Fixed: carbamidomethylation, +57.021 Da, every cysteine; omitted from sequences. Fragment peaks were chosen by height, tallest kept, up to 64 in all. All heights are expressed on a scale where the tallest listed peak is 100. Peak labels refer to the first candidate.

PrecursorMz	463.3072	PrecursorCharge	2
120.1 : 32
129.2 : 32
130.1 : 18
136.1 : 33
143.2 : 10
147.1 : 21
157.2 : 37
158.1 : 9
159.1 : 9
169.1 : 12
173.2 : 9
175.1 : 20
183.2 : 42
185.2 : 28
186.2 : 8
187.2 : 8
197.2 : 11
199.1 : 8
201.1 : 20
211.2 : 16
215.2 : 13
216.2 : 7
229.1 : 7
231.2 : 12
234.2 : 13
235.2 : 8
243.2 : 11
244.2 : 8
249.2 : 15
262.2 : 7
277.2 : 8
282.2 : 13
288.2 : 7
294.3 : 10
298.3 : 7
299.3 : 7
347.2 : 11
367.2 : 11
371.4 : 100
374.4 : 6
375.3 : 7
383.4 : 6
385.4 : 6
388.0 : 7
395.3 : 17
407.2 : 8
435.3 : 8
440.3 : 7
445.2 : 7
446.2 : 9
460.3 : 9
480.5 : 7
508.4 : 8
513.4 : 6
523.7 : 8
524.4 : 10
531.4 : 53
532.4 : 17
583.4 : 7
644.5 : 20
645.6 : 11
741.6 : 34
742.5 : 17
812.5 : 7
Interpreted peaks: y1 147.1, y2 234.2, y3 347.2, y4 460.3, y5 531.4, y6 644.5, y7 741.6, y7^2 371.4, y8 812.5, b2 185.2, b3 282.2, b4 395.3, y1-H2O 129.2, y5-H2O 513.4, a2 157.2, y5 isotope 532.4, y6 isotope 645.6, y7 isotope 742.5
Best match: IAPIALLSK
Probability: 99%
Calculated monoisotopic mass: 924.6008 Da
Mass error: -1.0 ppm
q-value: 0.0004
Organism: Exaiptasia diaphana
Observed mass: 924.600 Da

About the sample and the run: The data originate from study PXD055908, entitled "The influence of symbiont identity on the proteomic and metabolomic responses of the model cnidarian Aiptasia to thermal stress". Sampled organism(s): Exaiptasia diaphana. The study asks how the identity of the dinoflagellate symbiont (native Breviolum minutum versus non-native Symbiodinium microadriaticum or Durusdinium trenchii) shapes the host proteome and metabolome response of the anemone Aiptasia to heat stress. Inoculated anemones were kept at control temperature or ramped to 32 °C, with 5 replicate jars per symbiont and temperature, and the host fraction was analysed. Experimental condition: material: host tissue fraction (symbionts removed). The sample was digested using trypsin. MS instrument: Orbitrap Fusion Lumos | fragmentation: HCD. Expect fragment mass errors of up to 0.5 m/z.